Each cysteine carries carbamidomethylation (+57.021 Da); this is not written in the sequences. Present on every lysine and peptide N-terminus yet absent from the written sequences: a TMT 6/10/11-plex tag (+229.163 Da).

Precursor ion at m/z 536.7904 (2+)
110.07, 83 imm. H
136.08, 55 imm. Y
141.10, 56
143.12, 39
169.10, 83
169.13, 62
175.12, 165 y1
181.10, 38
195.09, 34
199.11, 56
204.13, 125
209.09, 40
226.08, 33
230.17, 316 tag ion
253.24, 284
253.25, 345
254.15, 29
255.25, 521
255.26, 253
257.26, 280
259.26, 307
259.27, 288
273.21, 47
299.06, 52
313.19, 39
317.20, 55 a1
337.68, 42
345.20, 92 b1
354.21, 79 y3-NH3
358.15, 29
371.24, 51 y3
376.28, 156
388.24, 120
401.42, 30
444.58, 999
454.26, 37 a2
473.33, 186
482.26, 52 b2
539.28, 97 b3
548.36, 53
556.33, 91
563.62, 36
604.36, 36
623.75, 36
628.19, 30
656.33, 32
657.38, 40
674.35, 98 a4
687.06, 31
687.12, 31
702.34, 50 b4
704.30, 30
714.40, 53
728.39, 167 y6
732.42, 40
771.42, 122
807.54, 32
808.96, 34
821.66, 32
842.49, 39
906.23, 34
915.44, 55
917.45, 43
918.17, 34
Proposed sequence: DHGYPVR
Match confidence: fairly confident
PTMs: only the fixed ones
Error: -0.2 ppm
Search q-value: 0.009
Protein: Sulfite oxidase (MGAL_10B073929, A0A8B6CNQ4)
Protein positions: 399-405
Species: Mytilus galloprovincialis
Residues whose order the peaks leave open: P5-V6

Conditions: Derived from Mytilus galloprovincialis. Recorded for this sample: material: oocytes; multiplexed conditions: seawater control, DMSO 1.5 M, ethylene glycol 1.5 M, each cryoprotectant with flash freezing or monitored slow freezing; fraction: 2. The peptides result from digestion with trypsin. The peptides were measured on LTQ Orbitrap Elite.